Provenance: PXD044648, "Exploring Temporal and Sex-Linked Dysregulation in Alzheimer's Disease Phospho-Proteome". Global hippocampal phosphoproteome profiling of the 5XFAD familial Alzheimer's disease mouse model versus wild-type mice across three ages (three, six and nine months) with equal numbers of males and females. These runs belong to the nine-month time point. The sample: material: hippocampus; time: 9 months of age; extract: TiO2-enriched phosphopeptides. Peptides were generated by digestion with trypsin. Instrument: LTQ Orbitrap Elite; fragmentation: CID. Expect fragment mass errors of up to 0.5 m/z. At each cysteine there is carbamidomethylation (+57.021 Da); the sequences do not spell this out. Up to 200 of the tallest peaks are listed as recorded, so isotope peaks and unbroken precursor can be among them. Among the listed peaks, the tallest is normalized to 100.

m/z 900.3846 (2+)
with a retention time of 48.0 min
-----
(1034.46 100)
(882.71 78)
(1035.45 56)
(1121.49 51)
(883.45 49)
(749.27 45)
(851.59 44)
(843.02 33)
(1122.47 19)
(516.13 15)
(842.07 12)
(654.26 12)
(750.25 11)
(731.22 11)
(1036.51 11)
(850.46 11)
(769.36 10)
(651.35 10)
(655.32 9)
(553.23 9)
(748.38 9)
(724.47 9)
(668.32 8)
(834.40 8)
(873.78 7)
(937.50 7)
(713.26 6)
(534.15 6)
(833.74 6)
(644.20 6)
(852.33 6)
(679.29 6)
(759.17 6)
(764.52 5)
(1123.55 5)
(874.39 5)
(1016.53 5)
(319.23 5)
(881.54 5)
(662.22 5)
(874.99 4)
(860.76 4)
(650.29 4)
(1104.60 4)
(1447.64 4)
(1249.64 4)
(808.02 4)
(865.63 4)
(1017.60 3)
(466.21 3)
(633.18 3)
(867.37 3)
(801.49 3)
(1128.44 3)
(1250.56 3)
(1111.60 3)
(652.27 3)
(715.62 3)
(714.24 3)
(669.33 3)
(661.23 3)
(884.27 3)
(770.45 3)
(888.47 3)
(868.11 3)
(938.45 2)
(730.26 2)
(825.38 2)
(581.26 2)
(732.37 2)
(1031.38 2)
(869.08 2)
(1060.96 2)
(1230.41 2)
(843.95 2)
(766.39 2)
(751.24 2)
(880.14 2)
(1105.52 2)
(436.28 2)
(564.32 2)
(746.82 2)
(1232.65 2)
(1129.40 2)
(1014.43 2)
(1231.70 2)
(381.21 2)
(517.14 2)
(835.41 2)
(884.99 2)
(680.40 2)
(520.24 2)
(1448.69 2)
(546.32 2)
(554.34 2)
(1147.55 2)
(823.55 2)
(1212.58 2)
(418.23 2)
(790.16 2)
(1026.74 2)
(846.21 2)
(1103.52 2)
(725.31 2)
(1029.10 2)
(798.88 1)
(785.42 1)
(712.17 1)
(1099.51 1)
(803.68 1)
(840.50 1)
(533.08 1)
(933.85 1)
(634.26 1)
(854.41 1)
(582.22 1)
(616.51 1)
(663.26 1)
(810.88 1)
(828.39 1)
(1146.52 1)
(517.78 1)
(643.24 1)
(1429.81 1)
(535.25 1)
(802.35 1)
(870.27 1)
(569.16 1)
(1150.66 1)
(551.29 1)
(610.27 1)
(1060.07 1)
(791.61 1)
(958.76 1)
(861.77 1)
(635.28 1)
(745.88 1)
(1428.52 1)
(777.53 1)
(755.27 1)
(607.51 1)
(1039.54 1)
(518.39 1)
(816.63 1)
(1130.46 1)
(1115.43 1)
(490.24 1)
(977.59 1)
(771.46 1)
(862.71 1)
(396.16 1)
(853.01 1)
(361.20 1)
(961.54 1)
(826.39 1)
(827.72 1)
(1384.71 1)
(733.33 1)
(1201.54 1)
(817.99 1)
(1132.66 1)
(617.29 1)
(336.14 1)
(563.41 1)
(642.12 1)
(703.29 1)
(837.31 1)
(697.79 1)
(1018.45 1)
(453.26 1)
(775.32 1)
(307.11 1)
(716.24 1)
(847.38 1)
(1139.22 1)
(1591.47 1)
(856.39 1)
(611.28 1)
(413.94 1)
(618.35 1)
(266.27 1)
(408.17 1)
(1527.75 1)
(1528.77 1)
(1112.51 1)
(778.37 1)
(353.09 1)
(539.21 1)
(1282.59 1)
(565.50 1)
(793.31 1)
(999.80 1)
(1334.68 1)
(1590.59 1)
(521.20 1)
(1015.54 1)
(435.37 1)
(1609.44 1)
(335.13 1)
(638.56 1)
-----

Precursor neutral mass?
Using (m/z − 1.00728) × 2, the mass is 1798.755 Da.

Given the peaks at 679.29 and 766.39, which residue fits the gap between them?
The residue matching the gap of 87.10 is serine (S), residue mass 87.03.

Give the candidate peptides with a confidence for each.
QGS(ph)PTQSPPADTSFGSR [very high]

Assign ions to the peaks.
y3 319.23
y4 466.21
b5-17 534.15
y5 553.23
y5 isotope 554.34
b6-98 581.26
a6 651.35
y6 654.26
b6-18 661.23
b6-17 662.22
b6-17 isotope 663.26
b7-98 668.32
b7-98 isotope 669.33
b6 679.29
b6 isotope 680.40
y14^2 724.47
b7-18 748.38
b7-17 749.27
b7-17 isotope 750.25
b7 766.39
y7 769.36
y7 isotope 770.45
precursor-98^2 851.59
y9 937.50
y9 isotope 938.45
y10-18 1016.53
y10-18 isotope 1017.60
b10 1031.38
y10 1034.46
y10 isotope 1035.45
y11 1121.49
y11 isotope 1122.47
b11-18 1128.44
b12-17 1230.41
y12 1249.64
y12 isotope 1250.56
y14 1447.64
y14 isotope 1448.69

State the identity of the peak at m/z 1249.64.
The ion at m/z 1249.64 is y12, corresponding to the last 12 residues (QSPPADTSFGSR), charge 1+.